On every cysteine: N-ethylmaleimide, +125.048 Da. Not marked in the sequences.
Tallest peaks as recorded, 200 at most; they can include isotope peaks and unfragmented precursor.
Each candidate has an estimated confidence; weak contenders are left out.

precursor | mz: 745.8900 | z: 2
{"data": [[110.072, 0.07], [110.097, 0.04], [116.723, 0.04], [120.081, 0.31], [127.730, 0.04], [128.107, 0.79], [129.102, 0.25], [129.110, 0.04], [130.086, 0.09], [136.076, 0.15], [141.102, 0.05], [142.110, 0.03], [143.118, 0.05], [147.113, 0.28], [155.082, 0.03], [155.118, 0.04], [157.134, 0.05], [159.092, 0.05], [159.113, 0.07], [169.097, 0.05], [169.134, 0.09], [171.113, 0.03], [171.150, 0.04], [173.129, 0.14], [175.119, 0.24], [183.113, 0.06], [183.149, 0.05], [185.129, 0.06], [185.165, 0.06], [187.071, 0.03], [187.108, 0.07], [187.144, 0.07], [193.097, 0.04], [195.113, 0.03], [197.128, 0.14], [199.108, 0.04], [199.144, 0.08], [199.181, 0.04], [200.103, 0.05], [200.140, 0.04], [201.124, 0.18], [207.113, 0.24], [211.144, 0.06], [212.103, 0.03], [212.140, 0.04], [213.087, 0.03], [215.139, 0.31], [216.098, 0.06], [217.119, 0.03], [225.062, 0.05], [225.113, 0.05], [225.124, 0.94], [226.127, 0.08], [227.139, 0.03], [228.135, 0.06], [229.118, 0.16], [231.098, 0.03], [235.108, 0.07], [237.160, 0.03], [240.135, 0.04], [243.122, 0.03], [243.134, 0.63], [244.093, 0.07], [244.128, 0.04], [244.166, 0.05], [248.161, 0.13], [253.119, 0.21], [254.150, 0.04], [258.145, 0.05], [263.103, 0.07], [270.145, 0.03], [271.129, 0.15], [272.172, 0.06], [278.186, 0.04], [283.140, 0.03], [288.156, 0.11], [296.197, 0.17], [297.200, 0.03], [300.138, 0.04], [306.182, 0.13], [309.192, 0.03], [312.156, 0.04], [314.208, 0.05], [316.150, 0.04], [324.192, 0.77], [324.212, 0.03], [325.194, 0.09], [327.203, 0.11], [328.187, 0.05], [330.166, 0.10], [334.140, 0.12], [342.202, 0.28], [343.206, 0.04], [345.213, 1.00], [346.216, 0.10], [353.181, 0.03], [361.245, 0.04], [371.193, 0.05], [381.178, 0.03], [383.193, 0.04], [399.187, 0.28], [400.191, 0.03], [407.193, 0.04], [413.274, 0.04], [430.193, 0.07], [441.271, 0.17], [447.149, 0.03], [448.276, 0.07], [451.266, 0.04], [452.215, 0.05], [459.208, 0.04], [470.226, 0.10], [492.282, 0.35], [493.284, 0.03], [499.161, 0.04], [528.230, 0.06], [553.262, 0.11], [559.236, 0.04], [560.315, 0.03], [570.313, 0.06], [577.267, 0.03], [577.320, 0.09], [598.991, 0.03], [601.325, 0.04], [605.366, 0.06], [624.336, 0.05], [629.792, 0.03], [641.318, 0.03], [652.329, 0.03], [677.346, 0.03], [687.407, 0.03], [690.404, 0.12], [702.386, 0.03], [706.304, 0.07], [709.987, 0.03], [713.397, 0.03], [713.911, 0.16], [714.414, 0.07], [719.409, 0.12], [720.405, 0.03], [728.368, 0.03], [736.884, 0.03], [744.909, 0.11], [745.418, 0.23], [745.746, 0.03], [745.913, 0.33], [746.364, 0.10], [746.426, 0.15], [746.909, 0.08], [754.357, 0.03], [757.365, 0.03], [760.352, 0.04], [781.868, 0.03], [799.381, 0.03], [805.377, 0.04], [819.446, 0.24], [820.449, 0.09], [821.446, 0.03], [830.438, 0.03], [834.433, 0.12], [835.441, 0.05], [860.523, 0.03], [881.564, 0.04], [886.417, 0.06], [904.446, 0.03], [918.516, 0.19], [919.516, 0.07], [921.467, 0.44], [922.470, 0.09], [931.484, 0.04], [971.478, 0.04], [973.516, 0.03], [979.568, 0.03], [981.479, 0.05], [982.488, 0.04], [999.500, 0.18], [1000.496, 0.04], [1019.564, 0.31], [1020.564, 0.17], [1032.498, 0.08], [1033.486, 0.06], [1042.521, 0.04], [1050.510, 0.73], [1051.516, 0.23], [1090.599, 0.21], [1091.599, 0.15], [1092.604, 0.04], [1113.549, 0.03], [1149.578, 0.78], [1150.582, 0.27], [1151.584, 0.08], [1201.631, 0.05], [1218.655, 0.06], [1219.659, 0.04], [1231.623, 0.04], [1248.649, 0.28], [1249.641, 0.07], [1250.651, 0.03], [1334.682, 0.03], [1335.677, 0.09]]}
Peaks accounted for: y1 = 147.11 | y2 = 248.16 | y3 = 345.21 | y4 = 492.28 | y5 = 605.37 | y6 = 719.41 | y7 = 834.43 | y8 = 921.47 | y9 = 1050.51 | y10 = 1149.58 | y11 = 1248.65 | y12 = 1335.68 | b2 = 243.13 | b3 = 342.20 | b4 = 441.27 | b5 = 570.31 | b8 = 886.42 | b9 = 999.50 | y1-H2O = 129.10 | y1-NH3 = 130.09 | y3-H2O = 327.20 | y3-NH3 = 328.19 | y6-NH3 = 702.39 | y8-NH3 = 904.45 | y9-H2O = 1032.50 | y9-NH3 = 1033.49 | y11-NH3 = 1231.62 | b2-H2O = 225.12 | b3-H2O = 324.19 | b7-H2O = 754.36 | a1 = 128.11 | a2 = 215.14 | a3 = 314.21 | a4 = 413.27 | p-H2O++ = 736.88 | internal SV-CO = 159.11 | internal SV-H2O = 169.10 | internal PT-CO = 171.11 | internal VV-CO = 171.15 | internal SV = 187.11 | internal PT = 199.11 | internal VV = 199.14 | internal NL-CO = 200.14 | internal VE-CO = 201.12 | internal NL = 228.14 | internal VE = 229.12 | internal VES = 316.15 | internal SDNL = 430.19 | imm. F = 120.08 | a1 13C = 129.11 | b2-H2O 13C = 226.13 | b3-H2O 13C = 325.19 | b3 13C = 343.21 | y3 13C = 346.22 | y4 13C = 493.28 | y7 13C = 835.44 | y8 13C = 922.47 | b9 13C = 1000.50 | y9 13C = 1051.52 | y10 13C = 1150.58 | y10 13C2 = 1151.58
ID: [Acetyl]-LSVVESDNLFPTK [85%]
PTMs: acetylation on the N-terminus | Chemical formula: C67H107N15O23 | Calculated mass: 1489.7664 Da | Protein: Nuclear pore membrane glycoprotein 210 (Gp210, A1Z6H7) | Residues: 1446-1458 | Taxon: Drosophila melanogaster | Observed mass: 1489.765 Da

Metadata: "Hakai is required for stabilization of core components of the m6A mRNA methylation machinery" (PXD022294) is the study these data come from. Species sampled: Drosophila melanogaster. Recorded for this sample: strain: S2R+; material: cells; genotype: control knockdown (lacZ dsRNA). Peptides were produced with trypsin as the protease. Fragment spectra were generated by HCD and measured on Q Exactive Plus.